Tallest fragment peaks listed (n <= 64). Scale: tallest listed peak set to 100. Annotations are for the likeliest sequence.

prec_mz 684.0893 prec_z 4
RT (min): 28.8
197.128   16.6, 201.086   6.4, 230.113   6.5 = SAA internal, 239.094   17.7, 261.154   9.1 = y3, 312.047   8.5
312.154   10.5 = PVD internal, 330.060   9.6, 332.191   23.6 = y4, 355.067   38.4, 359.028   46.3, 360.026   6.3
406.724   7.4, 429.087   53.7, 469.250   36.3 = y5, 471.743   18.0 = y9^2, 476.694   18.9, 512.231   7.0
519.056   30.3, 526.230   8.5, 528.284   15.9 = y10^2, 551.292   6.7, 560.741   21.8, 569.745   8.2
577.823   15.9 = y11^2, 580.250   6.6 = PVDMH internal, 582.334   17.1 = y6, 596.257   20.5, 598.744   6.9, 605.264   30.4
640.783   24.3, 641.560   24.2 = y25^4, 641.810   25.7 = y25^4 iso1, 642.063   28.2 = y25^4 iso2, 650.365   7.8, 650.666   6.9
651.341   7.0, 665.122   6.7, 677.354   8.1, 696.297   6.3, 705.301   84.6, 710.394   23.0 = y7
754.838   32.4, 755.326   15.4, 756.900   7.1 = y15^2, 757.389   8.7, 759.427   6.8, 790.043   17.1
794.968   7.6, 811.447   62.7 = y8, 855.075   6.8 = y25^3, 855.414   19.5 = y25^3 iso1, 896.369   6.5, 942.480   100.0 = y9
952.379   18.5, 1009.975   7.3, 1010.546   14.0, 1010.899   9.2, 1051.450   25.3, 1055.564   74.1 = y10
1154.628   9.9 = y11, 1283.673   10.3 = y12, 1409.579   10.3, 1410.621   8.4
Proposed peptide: GIPVDMHEGEGVSAAEVIMTQLHAGGK (confidence 0.90)
Matched intensity: 44% | Species: Caulobacter vibrioides | Observed mass: 2732.328 Da | Order not fixed by the main ion series: G1-I2, P3-V12, S13-A15, G25-K27

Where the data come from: The sample comes from Caulobacter vibrioides NA1000. Sample details: strain: NA1000; material: cells; genotype: wild type; time: exponential phase; medium: PYE; extract: SCX fraction, IMAC phosphopeptide enrichment. Digest: trypsin. MS/MS on Q Exactive, fragmentation by HCD.